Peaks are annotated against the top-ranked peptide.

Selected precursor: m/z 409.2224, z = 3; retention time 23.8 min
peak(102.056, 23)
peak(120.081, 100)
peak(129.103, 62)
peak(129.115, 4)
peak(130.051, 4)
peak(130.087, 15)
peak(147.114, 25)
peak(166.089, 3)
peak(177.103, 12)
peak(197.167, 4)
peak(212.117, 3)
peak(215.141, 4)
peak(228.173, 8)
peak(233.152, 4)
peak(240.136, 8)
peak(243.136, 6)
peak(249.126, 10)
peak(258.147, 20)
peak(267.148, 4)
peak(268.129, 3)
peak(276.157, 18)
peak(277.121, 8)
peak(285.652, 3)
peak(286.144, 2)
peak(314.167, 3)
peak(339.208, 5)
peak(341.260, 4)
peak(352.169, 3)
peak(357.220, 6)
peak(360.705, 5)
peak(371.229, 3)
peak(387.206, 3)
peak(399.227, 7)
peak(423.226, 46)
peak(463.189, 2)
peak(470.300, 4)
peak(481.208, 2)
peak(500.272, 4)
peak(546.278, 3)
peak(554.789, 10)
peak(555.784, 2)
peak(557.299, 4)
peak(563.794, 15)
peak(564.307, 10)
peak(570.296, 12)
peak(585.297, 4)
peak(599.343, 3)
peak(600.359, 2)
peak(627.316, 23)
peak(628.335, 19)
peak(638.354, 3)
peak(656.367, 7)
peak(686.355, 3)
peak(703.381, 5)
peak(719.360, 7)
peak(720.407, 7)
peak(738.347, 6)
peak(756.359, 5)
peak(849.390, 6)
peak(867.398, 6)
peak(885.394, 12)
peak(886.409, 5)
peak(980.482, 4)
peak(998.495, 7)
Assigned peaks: 102.056 = Imm-E | 120.081 = Imm-F | 129.103 = y1-H2O | 130.087 = y1-NH3 | 147.114 = y1 | 212.117 = y3^2 | 215.141 = int(IE-CO) | 228.173 = b2 | 243.136 = int(IE) | 249.126 = int(FE-CO) | 258.147 = y2-H2O | 276.157 = y2 | 277.121 = int(FE) | 285.652 = y4^2 | 341.260 = b3 | 352.169 = int(GFF) | 371.229 = int(KIE) | 423.226 = y3 | 463.189 = int(EEGF) | 470.300 = b4 | 481.208 = int(EGFF) | 500.272 = int(KIEE) | 554.789 = y9-H2O^2 | 563.794 = y9^2 | 570.296 = y4 | 599.343 = b5 | 627.316 = y5 | 638.354 = b6-H2O | 656.367 = b6 | 738.347 = y6-H2O | 756.359 = y6 | 867.398 = y7-H2O | 885.394 = y7 | 980.482 = y8-H2O | 998.495 = y8
Peptide call: VKIEEGFFEK
Match confidence: almost certain
Formula: C58H88N12O17
Monoisotopic mass: 1224.6390 Da
Error: +5.2 ppm
Backbone bonds with an ion: 9 of 9
Precursor neutral mass: 1224.645 Da
Order not shown by the fragments: none

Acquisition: The biological material was derived from Desulfofundulus sp. TPOSR. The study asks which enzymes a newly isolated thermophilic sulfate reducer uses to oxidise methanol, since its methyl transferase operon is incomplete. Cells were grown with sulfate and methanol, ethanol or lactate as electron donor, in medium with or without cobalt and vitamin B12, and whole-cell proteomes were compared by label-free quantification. Sample details: strain: TPOSR (DSM 110707); genome: GCF_011393055.1; material: cells; treatment: methanol (20 mM) as electron donor; time: mid-exponential phase. The protease used was trypsin. Tandem mass spectra were obtained on Orbitrap Exploris 480 by means of HCD fragmentation.